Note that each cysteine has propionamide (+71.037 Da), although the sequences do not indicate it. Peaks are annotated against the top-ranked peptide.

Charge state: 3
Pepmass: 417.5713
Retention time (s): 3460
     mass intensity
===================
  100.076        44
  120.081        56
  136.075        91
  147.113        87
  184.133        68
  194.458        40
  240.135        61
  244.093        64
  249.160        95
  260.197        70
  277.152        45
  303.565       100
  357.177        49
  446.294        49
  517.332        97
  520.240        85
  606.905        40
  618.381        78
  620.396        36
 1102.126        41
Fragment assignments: y_1 at 147.113, y_2 at 260.197, y_4 at 446.294, y_5 at 517.332, y_6 at 618.381, b_2 at 277.152, b_4 at 520.240, a_2 at 249.160, QD internal at 244.093, IQD internal at 357.177, imm Y at 136.075
Best match: YIQDITASVLK, probability 99%
Modifications: none
Formula: C57H95N13O18
Theoretical neutral mass: 1249.6918 Da
Error: +0.2 ppm
Intensity explained: 63%
Bond coverage: 7 of 10
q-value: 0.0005
Precursor neutral mass: 1249.692 Da
Residues the ladder does not order: Y1-I2, Q3-D4, S8-V9

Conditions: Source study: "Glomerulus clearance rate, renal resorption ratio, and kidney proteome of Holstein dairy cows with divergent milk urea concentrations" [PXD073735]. The sample was prepared from Bos taurus. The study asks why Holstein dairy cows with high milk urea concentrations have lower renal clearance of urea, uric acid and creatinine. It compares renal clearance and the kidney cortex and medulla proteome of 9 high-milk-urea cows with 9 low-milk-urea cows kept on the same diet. Conditions of this sample: strain: German Holstein; material: kidney cortex and medulla; medium: total mixed ration, 15% crude protein. The proteins underwent trypsin digestion. What were the spectra measured on? Q Exactive HF.